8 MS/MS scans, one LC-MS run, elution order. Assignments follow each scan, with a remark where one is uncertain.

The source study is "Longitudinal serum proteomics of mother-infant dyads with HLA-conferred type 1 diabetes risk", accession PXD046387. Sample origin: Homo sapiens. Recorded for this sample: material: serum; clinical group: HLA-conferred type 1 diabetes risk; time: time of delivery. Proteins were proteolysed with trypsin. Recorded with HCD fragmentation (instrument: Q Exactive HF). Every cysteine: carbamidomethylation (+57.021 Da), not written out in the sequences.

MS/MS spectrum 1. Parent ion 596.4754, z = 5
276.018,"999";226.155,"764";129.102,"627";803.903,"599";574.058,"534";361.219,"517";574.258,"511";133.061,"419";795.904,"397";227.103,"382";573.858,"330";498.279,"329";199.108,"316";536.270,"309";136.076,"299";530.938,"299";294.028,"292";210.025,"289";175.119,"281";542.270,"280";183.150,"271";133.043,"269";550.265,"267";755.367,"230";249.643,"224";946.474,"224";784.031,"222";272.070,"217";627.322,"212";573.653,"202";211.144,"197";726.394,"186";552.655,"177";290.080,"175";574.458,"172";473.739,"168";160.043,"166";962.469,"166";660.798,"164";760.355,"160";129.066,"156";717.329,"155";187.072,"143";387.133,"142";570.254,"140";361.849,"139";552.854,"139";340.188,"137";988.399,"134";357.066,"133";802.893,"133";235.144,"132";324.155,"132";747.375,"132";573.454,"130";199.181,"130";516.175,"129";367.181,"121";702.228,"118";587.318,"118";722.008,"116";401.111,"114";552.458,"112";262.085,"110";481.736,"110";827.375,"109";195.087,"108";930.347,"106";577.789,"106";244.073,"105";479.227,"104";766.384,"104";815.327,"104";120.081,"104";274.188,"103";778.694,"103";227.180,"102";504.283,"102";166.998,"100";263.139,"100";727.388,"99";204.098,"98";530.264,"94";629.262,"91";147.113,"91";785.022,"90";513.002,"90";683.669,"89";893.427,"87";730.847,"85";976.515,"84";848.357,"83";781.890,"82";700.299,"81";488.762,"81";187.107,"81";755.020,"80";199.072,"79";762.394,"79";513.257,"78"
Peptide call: LPECEADDGCPKP[+15.9949]PEIAHGYVEHSVR
Conf.: 30%
Lower-ranked matches: LPECEADDGCP[+15.9949]KPPEIAHGYVEHSVR (confidence 25%); LPECEADDGCPKPP[+15.9949]EIAHGYVEHSVR (confidence 15%); other (confidence 30%)
Explained peaks (best match): 803.903 [y14(2+)] | 574.058 [y25(5+) iso1] | 361.219 [y3] | 574.258 [y25(5+) iso2] | 573.858 [y25(5+)] | 498.279 [y4] | 536.270 [y14(3+)] | 136.076 [Imm-Y] | 175.119 [y1] | 542.270 [y9(2+)] | 183.150 [a2] | 133.043 [Imm-C(cam)] | 249.643 [y4(2+)] | 946.474 [y8] | 784.031 [y21(3+)] | 627.322 [y5] | 211.144 [b2] | 726.394 [y6] | 574.458 [y25(5+) iso3] | 473.739 [y8(2+)] | 760.355 [y20(3+)] | 387.133 [internal-PEC] | 361.849 [y9(3+)] | 340.188 [b3] | 747.375 [y13(2+)] | 516.175 [internal-PECE] | 722.008 [y19(3+)] | 930.347 [b8] | 577.789 [y10(2+)] | 815.327 [b7] | 274.188 [y2] | 629.262 [b5] | 683.669 [y18(3+)] | 700.299 [b6]

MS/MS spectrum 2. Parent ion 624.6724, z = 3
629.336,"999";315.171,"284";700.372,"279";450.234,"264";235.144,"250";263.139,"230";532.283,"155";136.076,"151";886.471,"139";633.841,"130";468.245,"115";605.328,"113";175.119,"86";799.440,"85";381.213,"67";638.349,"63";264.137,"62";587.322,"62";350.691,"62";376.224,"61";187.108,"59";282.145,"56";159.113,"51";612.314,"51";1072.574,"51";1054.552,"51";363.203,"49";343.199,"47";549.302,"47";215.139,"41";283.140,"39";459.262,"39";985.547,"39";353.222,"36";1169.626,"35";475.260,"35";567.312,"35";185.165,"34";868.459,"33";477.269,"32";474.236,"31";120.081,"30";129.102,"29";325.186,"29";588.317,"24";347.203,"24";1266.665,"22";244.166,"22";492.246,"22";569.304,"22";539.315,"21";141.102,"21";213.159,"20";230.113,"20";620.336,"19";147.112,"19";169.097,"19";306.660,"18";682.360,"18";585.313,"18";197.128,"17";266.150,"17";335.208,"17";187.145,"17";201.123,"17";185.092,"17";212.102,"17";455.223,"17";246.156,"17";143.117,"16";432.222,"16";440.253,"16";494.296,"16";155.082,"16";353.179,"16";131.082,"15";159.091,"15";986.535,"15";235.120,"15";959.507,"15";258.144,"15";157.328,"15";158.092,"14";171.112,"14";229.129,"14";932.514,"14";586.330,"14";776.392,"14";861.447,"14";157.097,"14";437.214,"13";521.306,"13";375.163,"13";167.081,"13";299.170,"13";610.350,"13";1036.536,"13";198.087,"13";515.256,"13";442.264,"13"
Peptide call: unknown

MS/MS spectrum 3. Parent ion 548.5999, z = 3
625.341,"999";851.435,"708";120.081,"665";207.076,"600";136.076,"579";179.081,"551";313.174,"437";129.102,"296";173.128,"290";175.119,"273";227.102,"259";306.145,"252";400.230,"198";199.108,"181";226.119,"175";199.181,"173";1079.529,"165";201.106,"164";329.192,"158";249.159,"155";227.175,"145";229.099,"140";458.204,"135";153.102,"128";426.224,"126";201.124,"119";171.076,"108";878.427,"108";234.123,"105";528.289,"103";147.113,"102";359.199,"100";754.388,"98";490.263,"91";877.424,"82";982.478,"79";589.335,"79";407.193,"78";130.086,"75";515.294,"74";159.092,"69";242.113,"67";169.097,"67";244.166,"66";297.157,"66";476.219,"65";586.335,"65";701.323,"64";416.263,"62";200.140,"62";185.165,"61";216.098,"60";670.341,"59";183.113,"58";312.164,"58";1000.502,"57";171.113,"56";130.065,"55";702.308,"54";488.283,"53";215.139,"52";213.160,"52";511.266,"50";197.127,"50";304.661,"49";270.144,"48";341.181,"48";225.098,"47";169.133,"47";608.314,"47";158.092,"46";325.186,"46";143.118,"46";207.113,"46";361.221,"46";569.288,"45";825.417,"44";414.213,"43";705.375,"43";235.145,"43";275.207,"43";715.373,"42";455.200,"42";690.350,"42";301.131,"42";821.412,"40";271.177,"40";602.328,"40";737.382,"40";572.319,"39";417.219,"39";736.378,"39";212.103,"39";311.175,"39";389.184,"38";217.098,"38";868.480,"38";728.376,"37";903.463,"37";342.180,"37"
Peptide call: [+43.0058]-YVTSAPMPEPQAPGR
Conf.: 90%
Lower-ranked matches: n/a
Explained peaks: 625.341 [y6] | 851.435 [y8] | 207.076 [b1] | 136.076 [Imm-Y] | 179.081 [a1] | 313.174 [y6(2+)] | 173.128 [internal-VT-CO] | 175.119 [y1] | 227.102 [internal-PE] | 306.145 [b2] | 400.230 [y4] | 199.108 [internal-PE-CO] | 226.119 [internal-PQ] | 1079.529 [y10] | 201.106 [internal-PM-CO] | 329.192 [y3] | 229.099 [internal-PM] | 426.224 [y8(2+)] | 201.124 [internal-VT] | 528.289 [y5] | 754.388 [y7] | 982.478 [y9] | 407.193 [b3] | 169.097 [internal-AP] | 297.157 [internal-PQA] | 476.219 [b4-H2O] | 183.113 [internal-VT-H2O] | 312.164 [y3-NH3] | 511.266 [y5-NH3] | 304.661 [y6-NH3(2+)] | 608.314 [y6-NH3] | 158.092 [y1-NH3] | 417.219 [y8-H2O(2+)] | 736.378 [y7-H2O] | 389.184 [b3-H2O]

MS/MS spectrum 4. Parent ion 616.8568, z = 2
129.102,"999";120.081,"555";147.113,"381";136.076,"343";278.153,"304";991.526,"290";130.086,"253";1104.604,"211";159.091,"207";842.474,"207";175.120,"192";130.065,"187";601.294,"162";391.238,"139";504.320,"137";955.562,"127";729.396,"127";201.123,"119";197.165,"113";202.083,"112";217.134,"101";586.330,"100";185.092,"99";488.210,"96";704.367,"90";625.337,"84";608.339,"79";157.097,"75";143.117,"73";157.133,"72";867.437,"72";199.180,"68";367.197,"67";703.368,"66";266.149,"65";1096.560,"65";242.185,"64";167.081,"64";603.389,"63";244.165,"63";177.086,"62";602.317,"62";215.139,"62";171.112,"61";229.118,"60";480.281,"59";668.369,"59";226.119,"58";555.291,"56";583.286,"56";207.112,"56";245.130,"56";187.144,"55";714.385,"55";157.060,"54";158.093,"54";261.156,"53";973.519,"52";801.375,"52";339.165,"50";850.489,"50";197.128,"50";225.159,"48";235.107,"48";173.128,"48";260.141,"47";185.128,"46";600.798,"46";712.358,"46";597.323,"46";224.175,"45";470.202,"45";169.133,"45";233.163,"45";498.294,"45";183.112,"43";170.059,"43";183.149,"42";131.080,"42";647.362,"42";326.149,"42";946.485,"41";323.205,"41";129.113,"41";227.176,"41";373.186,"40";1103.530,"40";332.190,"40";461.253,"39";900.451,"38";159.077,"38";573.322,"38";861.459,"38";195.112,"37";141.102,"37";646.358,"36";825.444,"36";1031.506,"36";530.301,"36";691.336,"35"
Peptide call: KLS[+27.9949]SWVLLMK
Conf.: 45%
Lower-ranked matches: KLSS[+27.9949]WVLLMK (confidence 45%)
Explained peaks (best match): 129.102 [y1-H2O] | 147.113 [y1] | 278.153 [y2] | 991.526 [y8] | 130.086 [y1-NH3] | 1104.604 [y9] | 159.091 [Imm-W] | 842.474 [b7] | 391.238 [y3] | 504.320 [y4] | 955.562 [b8] | 729.396 [b6] | 488.210 [internal-S[+27.9949]SWV] | 608.339 [p-NH3(2+)] | 242.185 [b2] | 603.389 [y5] | 973.519 [y8-H2O] | 225.159 [b2-NH3] | 260.141 [y2-H2O] | 712.358 [b6-NH3] | 224.175 [b2-H2O] | 373.186 [internal-SWV] | 825.444 [b7-NH3]

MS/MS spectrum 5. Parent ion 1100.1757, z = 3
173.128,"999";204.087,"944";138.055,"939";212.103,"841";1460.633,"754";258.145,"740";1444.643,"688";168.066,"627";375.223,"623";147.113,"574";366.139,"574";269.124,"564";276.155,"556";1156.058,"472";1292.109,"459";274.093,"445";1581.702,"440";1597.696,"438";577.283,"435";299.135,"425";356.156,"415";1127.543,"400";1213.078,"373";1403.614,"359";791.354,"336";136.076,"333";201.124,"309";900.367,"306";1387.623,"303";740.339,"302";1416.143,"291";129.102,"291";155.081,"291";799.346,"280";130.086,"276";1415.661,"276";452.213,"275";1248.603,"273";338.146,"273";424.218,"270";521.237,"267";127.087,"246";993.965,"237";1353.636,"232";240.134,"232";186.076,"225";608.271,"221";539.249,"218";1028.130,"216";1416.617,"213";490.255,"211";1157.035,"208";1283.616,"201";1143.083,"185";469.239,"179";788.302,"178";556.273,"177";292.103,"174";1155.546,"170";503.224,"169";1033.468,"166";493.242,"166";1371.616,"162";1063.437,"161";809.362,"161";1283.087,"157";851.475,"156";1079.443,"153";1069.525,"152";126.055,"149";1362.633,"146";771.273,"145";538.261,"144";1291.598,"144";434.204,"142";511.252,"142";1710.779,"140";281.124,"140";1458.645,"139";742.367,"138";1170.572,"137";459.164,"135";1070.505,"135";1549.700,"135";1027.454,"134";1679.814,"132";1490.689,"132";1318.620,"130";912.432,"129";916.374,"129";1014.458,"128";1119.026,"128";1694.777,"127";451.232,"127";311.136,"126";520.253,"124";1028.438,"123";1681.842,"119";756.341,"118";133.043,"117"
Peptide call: SLGPNSCSANGPGLYLIHGP[+15.9949]NLYCYSDVEK
Conf.: 35%
Lower-ranked matches: SLGPNSCSANGPGLYLIH[+15.9949]GPNLYCYSDVEK (confidence 20%); SLGPNSCSANGP[+15.9949]GLYLIHGPNLYCYSDVEK (confidence 5%); other (confidence 40%)
Explained peaks (best match): 173.128 [a2] | 212.103 [internal-PN] | 1460.633 [y12] | 258.145 [b3] | 375.223 [y3] | 147.113 [y1] | 269.124 [internal-GPN] | 276.155 [y2] | 1156.058 [y20(2+)] | 1292.109 [y23(2+)] | 1597.696 [y13] | 577.283 [y5] | 299.135 [internal-PNS] | 356.156 [internal-GPNS] | 1127.543 [y19(2+)] | 1213.078 [y21(2+)] | 1403.614 [y11] | 136.076 [Imm-Y] | 201.124 [b2] | 900.367 [y7] | 740.339 [y6] | 129.102 [y1-H2O] | 155.081 [internal-GP] | 799.346 [y13(2+)] | 130.086 [y1-NH3] | 452.213 [b5-NH3] | 1248.603 [y22(2+)] | 127.087 [internal-GP-CO] | 993.965 [y16(2+)] | 240.134 [b3-H2O] | 539.249 [b6-NH3] | 490.255 [y4] | 469.239 [b5] | 556.273 [b6] | 1033.468 [y28(3+)] | 1063.437 [y8] | 538.261 [b6-H2O] | 1710.779 [y14] | 281.124 [internal-PNS-H2O] | 1458.645 [b15-NH3] | 459.164 [internal-PNSC] | 1070.505 [y18-NH3(2+)] | 1549.700 [y28(2+)] | 912.432 [y15(2+)] | 1014.458 [y27(3+)] | 1119.026 [y19-NH3(2+)] | 451.232 [b5-H2O] | 133.043 [Imm-C(cam)]

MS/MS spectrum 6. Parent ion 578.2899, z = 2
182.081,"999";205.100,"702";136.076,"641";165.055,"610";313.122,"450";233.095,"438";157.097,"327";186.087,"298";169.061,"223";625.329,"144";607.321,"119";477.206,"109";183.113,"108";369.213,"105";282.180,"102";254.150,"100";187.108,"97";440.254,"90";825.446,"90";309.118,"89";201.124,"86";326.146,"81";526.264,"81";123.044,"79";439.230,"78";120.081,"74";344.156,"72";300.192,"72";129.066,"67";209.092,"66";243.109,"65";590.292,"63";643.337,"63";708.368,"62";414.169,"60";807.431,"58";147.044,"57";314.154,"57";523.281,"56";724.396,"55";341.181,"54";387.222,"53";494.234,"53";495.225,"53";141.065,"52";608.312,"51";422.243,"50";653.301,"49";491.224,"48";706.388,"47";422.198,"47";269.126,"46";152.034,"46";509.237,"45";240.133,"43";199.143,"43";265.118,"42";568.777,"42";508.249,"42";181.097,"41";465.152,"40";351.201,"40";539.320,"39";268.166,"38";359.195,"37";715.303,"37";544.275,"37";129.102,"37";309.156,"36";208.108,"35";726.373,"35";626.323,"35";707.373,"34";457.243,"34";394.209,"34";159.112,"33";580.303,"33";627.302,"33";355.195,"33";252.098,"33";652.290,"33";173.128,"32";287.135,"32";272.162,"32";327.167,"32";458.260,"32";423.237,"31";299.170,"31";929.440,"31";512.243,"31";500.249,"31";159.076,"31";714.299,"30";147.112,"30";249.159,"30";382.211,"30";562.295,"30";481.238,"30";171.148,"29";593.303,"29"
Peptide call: GQGTLSVVTMY
Conf.: 99%
Lower-ranked matches: n/a
Explained peaks: 182.081 [y1] | 136.076 [Imm-Y] | 313.122 [y2] | 186.087 [b2] | 169.061 [b2-NH3] | 625.329 [b7-H2O] | 282.180 [internal-LSV-H2O] | 254.150 [internal-GTL-H2O] | 825.446 [b9-H2O] | 326.146 [b4-H2O] | 526.264 [b6-H2O] | 439.230 [b5-H2O] | 344.156 [b4] | 300.192 [internal-LSV] | 243.109 [b3] | 643.337 [b7] | 414.169 [y3] | 724.396 [b8-H2O] | 387.222 [internal-SVVT] | 495.225 [y4-H2O] | 269.126 [internal-QGT-H2O] | 359.195 [internal-GTLS] | 544.275 [b6] | 457.243 [b5] | 287.135 [internal-QGT] | 272.162 [internal-GTL]

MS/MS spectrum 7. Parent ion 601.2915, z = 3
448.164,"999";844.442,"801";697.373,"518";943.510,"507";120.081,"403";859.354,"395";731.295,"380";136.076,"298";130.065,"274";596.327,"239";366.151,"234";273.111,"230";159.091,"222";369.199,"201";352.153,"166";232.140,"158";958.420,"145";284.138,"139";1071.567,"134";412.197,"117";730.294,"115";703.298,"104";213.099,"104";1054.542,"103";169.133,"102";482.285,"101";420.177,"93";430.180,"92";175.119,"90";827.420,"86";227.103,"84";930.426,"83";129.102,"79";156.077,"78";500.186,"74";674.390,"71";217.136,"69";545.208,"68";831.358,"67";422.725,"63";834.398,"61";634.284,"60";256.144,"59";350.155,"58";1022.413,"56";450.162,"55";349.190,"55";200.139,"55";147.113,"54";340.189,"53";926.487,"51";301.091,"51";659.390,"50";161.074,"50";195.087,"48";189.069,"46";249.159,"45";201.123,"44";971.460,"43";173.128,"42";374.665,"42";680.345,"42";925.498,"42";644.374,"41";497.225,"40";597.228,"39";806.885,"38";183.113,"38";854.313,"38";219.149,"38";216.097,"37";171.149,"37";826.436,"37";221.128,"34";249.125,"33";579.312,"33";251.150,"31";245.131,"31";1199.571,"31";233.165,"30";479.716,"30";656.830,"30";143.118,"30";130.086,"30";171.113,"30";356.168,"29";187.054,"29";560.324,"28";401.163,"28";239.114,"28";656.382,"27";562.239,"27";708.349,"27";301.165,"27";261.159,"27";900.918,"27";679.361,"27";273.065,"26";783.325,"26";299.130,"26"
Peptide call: no peptide assigned

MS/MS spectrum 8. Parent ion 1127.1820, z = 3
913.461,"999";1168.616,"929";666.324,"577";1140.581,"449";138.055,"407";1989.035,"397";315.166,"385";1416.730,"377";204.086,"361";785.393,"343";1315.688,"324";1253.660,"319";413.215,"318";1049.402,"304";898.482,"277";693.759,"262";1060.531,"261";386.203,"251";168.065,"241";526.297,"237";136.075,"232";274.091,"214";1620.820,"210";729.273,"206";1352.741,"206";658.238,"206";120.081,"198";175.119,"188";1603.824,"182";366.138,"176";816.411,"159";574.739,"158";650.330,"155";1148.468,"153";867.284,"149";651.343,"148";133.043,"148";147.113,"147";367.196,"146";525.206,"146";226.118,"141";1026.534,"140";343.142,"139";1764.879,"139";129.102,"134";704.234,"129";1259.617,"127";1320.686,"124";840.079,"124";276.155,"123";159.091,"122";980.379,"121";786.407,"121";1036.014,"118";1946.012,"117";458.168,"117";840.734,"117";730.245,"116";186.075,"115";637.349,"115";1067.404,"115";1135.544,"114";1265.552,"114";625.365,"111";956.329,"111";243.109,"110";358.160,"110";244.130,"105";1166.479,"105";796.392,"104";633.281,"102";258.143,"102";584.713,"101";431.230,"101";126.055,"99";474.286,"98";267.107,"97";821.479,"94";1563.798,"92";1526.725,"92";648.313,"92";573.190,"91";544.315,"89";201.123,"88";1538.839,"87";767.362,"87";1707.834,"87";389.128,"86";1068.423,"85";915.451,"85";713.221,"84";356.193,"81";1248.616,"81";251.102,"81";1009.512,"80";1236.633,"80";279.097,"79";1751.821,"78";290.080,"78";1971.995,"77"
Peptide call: QPNCDDPETEEAALVAIDYINQNLPW[+15.9949]GYK
Conf.: 35%
Lower-ranked matches: QPNCDDPETEEAALVAIDYINQNLP[+15.9949]WGYK (confidence 5%); other (confidence 60%)
Explained peaks (best match): 666.324 [y5] | 136.075 [Imm-Y] | 133.043 [Imm-C(cam)] | 147.113 [y1] | 367.196 [y3] | 226.118 [b2] | 129.102 [y1-H2O] | 159.091 [Imm-W] | 730.245 [b6] | 1135.544 [y9] | 1526.725 [y12] | 713.221 [b6-NH3]